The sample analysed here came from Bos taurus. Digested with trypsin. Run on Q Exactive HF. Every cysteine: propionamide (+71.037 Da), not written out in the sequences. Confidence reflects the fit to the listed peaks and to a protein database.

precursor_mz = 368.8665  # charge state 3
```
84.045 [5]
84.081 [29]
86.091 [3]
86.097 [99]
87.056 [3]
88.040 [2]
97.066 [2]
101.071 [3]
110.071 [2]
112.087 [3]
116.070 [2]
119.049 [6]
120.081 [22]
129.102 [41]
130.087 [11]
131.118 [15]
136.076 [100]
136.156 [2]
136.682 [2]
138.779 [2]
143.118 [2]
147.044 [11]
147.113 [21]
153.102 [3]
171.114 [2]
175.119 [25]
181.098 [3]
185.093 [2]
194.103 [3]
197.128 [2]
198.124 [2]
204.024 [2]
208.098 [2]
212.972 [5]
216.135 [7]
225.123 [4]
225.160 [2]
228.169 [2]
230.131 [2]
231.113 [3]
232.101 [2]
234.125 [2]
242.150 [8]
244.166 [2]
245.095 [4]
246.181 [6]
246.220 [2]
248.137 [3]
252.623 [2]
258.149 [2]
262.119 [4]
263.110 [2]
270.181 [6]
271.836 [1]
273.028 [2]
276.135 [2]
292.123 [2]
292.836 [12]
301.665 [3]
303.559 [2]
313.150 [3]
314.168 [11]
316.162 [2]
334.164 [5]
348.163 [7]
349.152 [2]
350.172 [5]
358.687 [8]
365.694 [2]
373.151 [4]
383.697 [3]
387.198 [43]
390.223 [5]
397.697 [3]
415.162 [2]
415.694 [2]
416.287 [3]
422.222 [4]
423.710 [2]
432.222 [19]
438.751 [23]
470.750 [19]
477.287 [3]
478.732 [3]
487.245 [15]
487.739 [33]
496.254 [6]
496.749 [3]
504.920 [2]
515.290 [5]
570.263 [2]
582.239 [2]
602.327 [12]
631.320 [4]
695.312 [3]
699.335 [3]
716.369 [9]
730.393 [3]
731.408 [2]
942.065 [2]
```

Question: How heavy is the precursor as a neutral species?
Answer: The value is 1103.578 Da, the product of (m/z − 1.00728) and 3.

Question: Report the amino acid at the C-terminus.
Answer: R, arginine.

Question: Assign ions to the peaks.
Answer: 175.119 -> y1+ +R | 387.198 -> y3+ +PD | 194.103 -> y3++ | 515.290 -> y4+ +K | 258.149 -> y4++ | 602.327 -> y5+ +S | 301.665 -> y5++ | 716.369 -> y6+ +N | 358.687 -> y6++ | 432.222 -> y7++ +F | 496.254 -> y8++ +Q | 242.150 -> b2+ +LQ | 699.335 -> y6-NH3+ | 350.172 -> y6-NH3++ | 423.710 -> y7-NH3++ | 487.245 -> y8-H2O++ | 487.739 -> y8-NH3++ | 225.123 -> b2-NH3+ | 349.152 -> int(FNS) | 84.045 -> immonium Q-NH3 | 84.081 -> immonium K-NH3 | 86.097 -> immonium L/I | 87.056 -> immonium N | 88.040 -> immonium D | 101.071 -> immonium Q | 112.087 -> immonium R-NH3 | 120.081 -> immonium F

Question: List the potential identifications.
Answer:
1. LQFNSKPDR - very strong